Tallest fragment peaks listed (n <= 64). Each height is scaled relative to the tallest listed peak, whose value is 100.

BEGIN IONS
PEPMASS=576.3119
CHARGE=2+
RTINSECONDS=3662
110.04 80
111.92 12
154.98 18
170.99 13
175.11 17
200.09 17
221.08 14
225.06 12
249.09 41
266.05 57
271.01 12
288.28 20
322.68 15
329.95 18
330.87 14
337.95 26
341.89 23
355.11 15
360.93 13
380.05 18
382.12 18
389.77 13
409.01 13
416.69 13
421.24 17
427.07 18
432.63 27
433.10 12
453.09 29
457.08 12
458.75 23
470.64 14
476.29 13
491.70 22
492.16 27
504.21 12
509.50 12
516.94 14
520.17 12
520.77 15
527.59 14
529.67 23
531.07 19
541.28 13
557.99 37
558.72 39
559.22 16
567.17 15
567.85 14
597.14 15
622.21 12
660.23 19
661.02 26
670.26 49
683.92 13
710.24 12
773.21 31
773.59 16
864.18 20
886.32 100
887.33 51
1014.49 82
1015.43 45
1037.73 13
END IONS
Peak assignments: 175.11 y1 | 288.28 y2 | 531.07 y4 | 660.23 y5 | 773.21 y6 | 886.32 y7 | 1014.49 y8 | 266.05 b2 | 492.16 b4 | 864.18 b7 | 271.01 y2-NH3 | 249.09 b2-NH3 | 360.93 b3-H2O | 567.17 parent-H2O(2+) | 887.33 y7 M+1 | 1015.43 y8 M+1
Best hit: HQLIENELR (almost certain, 99%)
Modified residues: none; Formula: C49H82N16O16; Matched intensity: 38%; Backbone bonds with an ion: 7 of 8; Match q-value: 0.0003; Taxon: Cupriavidus necator; Observed mass: 1150.609 Da; Residues the ladder does not order: N6-E7

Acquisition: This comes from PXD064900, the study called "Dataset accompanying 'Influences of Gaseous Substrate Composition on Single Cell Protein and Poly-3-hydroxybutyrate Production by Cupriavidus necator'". Taxonomy: Cupriavidus necator H16. Proteolysis was carried out with trypsin. MS/MS acquired on Orbitrap Fusion Lumos. Fragment m/z values are accurate only to about 0.5.